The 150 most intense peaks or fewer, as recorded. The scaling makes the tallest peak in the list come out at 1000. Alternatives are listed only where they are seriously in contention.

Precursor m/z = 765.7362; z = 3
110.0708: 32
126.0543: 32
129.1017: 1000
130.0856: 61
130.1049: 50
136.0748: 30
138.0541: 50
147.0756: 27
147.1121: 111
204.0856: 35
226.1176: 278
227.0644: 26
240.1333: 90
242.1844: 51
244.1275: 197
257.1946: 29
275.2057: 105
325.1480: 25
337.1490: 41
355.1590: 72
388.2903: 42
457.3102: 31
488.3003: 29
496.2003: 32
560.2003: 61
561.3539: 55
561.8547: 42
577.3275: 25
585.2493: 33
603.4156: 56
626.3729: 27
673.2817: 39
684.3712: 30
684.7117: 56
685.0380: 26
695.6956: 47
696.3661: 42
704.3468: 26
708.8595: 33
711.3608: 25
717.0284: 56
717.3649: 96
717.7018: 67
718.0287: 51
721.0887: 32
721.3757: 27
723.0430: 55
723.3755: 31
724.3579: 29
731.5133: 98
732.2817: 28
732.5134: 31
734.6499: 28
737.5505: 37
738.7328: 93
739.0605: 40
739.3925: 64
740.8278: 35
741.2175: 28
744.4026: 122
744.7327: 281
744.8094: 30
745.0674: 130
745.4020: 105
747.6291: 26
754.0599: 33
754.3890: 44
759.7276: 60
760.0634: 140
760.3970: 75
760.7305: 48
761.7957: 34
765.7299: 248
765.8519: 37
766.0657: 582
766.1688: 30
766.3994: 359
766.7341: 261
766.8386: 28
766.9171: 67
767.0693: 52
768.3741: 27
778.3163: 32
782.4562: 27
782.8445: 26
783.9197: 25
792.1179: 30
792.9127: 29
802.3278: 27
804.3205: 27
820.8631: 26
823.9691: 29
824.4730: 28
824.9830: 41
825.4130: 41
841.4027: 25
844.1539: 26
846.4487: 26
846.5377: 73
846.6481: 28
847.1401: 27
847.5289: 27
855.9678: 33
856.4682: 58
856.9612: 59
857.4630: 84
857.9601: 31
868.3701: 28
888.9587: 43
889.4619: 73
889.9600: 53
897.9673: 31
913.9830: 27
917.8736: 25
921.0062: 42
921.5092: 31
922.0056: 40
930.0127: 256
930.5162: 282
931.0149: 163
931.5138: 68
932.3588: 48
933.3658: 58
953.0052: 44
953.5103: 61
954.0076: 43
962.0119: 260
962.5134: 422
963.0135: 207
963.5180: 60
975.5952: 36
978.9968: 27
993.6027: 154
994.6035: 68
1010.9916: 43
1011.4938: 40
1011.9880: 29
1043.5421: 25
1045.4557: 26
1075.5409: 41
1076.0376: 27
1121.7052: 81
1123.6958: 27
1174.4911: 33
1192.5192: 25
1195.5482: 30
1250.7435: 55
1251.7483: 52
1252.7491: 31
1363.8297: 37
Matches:
- [Acetyl]-SDKPDM[Oxidation]AEIEKFDKSKLKK (very strong, 99%)
Modified residues: acetylation on the N-terminus and oxidation on M6
Explained intensity: 67%
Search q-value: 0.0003
Neutral mass: 2294.187 Da
Order not fixed by the main ion series: S1-D2, P4-D5, A7-E8, S15-K16
Interpreted peaks: 147.1121 y1, 275.2057 y2, 388.2903 y3, 603.4156 y5, 731.5133 y6, 846.5377 y7, 993.6027 y8, 1121.7052 y9, 561.3539 y9^2+, 1250.7435 y10, 1363.8297 y11, 782.4562 y13^2+, 855.9678 y14^2+, 962.0119 y16^2+, 684.3712 y17^3+, 585.2493 b5, 732.2817 b6, 932.3588 b8, 1045.4557 b9, 1174.4911 b10, 782.8445 b13^2+, 1010.9916 b17^2+, 129.1017 y1-18, 130.0856 y1-17, 257.1946 y2-18, 975.5952 y8-18, 488.3003 y8-18^2+, 823.9691 y14-64^2+, 930.0127 y16-64^2+, 953.0052 y16-18^2+, 953.5103 y16-17^2+, 227.0644 b2-18, 355.1590 b3-18, 868.3701 b8-64, 744.4026 p-64^3+, 759.7276 p-18^3+, 760.0634 p-17^3+, 765.7299 p^3+, 457.3102 int. KSKL, 560.2003 int. PDM[Oxidation]AE, 673.2817 int. PDM[Oxidation]AEI, 130.1049 y1-18 isotope, 561.8547 y9^2+ isotope, 684.7117 y17^3+ isotope, 732.5134 y6 isotope, 744.7327 p-64^3+ isotope, 745.0674 p-64^3+ 2nd isotope, 745.4020 p-64^3+ 3rd isotope, 760.3970 p-17^3+ isotope, 760.7305 p-17^3+ 2nd isotope, 766.0657 p^3+ isotope, 766.3994 p^3+ 2nd isotope, 766.7341 p^3+ 3rd isotope, 824.4730 y14-64^2+ isotope, 856.4682 y14^2+ isotope, 930.5162 y16-64^2+ isotope, 931.0149 y16-64^2+ 2nd isotope, 931.5138 y16-64^2+ 3rd isotope, 954.0076 y16-17^2+ isotope, 962.5134 y16^2+ isotope, 963.0135 y16^2+ 2nd isotope, 963.5180 y16^2+ 3rd isotope, 994.6035 y8 isotope, 1011.4938 b17^2+ isotope, 1011.9880 b17^2+ 2nd isotope, 1251.7483 y10 isotope, 1252.7491 y10 2nd isotope

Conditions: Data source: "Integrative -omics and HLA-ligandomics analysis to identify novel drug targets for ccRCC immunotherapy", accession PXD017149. Source organism: Homo sapiens. Sample details: material: tumor tissue; clinical group: clear cell renal cell carcinoma; extract: HLA class II peptides (Tü39 and L243 immunoprecipitation). Enzyme: none (no digestion step). Run on LTQ Orbitrap, fragmented with HCD.